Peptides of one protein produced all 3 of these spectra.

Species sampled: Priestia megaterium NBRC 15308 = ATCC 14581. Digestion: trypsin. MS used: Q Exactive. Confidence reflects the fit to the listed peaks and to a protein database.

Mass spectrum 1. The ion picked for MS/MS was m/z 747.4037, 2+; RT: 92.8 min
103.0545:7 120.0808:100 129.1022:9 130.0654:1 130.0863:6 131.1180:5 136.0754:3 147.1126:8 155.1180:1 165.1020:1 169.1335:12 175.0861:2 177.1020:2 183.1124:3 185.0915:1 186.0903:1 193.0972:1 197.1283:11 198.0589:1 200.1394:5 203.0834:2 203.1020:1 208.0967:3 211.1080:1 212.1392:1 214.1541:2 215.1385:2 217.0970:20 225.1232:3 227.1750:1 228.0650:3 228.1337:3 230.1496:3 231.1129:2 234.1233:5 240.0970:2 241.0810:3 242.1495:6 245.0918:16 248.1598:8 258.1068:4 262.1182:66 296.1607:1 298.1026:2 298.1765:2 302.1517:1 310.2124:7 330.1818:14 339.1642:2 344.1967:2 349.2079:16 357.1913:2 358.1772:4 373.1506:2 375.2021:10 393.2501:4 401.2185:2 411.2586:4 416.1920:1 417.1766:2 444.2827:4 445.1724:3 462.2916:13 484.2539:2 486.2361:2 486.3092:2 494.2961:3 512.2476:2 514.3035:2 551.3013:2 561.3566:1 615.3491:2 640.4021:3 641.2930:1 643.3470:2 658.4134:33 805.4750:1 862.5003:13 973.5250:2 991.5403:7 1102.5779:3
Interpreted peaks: 147.1126 (y1 +K), 248.1598 (y2 +T), 349.2079 (y3 +T), 462.2916 (y4 +L), 561.3566 (y5 +V), 658.4134 (y6 +P), 805.4750 (y7 +F), 862.5003 (y8 +G), 991.5403 (y9 +E), 262.1182 (b2 +FN), 375.2021 (b3 +L), 129.1022 (y1-H2O), 130.0863 (y1-NH3), 230.1496 (y2-H2O), 444.2827 (y4-H2O), 640.4021 (y6-H2O), 973.5250 (y9-H2O), 1102.5779 (y10-NH3), 551.3013 (y10-H2O^2+), 245.0918 (b2-NH3), 357.1913 (b3-H2O), 358.1772 (b3-NH3), 486.2361 (b4-NH3), 234.1233 (a2), 169.1335 (internal PV-CO), 185.0915 (internal TT-H2O), 197.1283 (internal PV), 200.1394 (internal NL-CO), 203.1020 (internal TT), 214.1541 (internal LQ-CO), 215.1385 (internal LT), 228.1337 (internal NL), 240.0970 (internal QE-H2O), 242.1495 (internal LQ), 258.1068 (internal QE), 302.1517 (internal GFP), 310.2124 (internal PVL), 344.1967 (internal FPV), 401.2185 (internal GFPV), 411.2586 (internal PVLT), 120.0808 (imm. F)
First choice: FNLQEGFPVLTTK
Assignment confidence: 99%

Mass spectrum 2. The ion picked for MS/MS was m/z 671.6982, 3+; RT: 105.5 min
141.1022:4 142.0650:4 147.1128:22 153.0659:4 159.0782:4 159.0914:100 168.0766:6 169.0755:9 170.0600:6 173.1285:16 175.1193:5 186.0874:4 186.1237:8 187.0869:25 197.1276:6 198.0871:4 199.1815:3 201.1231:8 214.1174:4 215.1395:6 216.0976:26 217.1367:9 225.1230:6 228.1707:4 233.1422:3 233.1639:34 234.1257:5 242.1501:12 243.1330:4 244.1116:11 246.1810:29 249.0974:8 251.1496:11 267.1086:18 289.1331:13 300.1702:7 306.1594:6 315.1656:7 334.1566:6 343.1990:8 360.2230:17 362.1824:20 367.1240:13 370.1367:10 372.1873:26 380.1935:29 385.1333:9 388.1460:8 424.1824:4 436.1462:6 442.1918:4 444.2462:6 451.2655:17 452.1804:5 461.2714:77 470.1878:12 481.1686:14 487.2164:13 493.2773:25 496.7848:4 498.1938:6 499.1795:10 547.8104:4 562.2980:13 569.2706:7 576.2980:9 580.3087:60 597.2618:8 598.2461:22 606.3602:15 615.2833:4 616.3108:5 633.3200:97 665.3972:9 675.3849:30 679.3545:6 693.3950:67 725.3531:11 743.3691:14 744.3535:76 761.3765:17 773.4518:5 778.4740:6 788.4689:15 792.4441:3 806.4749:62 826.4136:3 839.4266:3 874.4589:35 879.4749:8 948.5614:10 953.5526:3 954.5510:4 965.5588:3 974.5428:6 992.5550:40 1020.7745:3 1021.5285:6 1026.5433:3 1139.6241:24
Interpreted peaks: 147.1128 (y1 +K), 246.1810 (y2 +V), 360.2230 (y3 +N), 461.2714 (y4 +T), 576.2980 (y5 +D), 633.3200 (y6 +G), 761.3765 (y7 +Q), 874.4589 (y8 +L), 1021.5285 (y9 +F), 201.1231 (b2 +SI), 451.2655 (b4 +IH), 580.3087 (b5 +E), 693.3950 (b6 +L), 806.4749 (b7 +L), 992.5550 (b8 +W), 496.7848 (b8^2+), 1139.6241 (b9 +F), 228.1707 (y2-H2O), 343.1990 (y3-NH3), 444.2462 (y4-NH3), 743.3691 (y7-H2O), 744.3535 (y7-NH3), 372.1873 (y7-H2O^2+), 562.2980 (b5-H2O), 675.3849 (b6-H2O), 788.4689 (b7-H2O), 974.5428 (b8-H2O), 173.1285 (a2), 665.3972 (a6), 186.0874 (internal QG), 186.1237 (internal NV-CO), 198.0871 (internal TN-H2O), 214.1174 (internal NV), 215.1395 (internal EL-CO), 216.0976 (internal TN), 225.1230 (internal EL-H2O), 242.1501 (internal LQ), 243.1330 (internal EL), 249.0974 (internal HE-H2O), 251.1496 (internal IH), 267.1086 (internal HE), 300.1702 (internal LW), 306.1594 (internal WF-CO), 315.1656 (internal TNV), 334.1566 (internal WF), 362.1824 (internal IHE-H2O), 380.1935 (internal IHE), 388.1460 (internal GDTN), 493.2773 (internal IIHE), 159.0914 (imm. W)
First choice: SIIHELLWFLQGDTNVK
Assignment confidence: 99%

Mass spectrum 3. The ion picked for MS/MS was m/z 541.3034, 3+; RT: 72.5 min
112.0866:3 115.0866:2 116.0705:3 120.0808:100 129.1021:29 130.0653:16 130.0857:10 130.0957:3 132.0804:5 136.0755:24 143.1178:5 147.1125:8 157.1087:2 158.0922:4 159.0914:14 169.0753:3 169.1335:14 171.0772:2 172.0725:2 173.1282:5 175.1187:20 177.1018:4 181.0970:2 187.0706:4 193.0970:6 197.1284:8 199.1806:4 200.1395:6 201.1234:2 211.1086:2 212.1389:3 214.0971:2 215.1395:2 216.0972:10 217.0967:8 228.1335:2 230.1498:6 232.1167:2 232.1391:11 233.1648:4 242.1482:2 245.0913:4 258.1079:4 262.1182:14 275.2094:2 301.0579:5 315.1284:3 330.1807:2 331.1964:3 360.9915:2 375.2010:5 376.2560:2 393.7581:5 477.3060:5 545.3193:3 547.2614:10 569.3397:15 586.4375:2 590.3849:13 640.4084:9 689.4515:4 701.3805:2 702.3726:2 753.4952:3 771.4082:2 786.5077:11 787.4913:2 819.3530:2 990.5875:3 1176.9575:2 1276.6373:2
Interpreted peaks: 147.1125 (y1 +K), 275.2094 (y2 +K), 376.2560 (y3 +T), 477.3060 (y4 +T), 590.3849 (y5 +L), 689.4515 (y6 +V), 786.5077 (y7 +P), 393.7581 (y7^2+), 990.5875 (y9 +GF), 262.1182 (b2 +FN), 375.2010 (b3 +L), 129.1021 (y1-H2O), 130.0857 (y1-NH3), 230.1498 (y4-H2O^2+), 245.0913 (b2-NH3), 819.3530 (b7-NH3), 315.1284 (internal QEG), 331.1964 (internal TTK), 120.0808 (imm. F)
First choice: FNLQEGFPVLTTKK
Assignment confidence: 99%

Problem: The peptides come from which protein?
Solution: Thymidylate synthase (thyA, A0A0B6AL94).

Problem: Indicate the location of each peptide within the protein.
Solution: FNLQEGFPVLTTK (36-48), FNLQEGFPVLTTKK (36-49), SIIHELLWFLQGDTNVK (54-70).

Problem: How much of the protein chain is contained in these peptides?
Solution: The protein has 264 residues and they cover 31 of them (12%).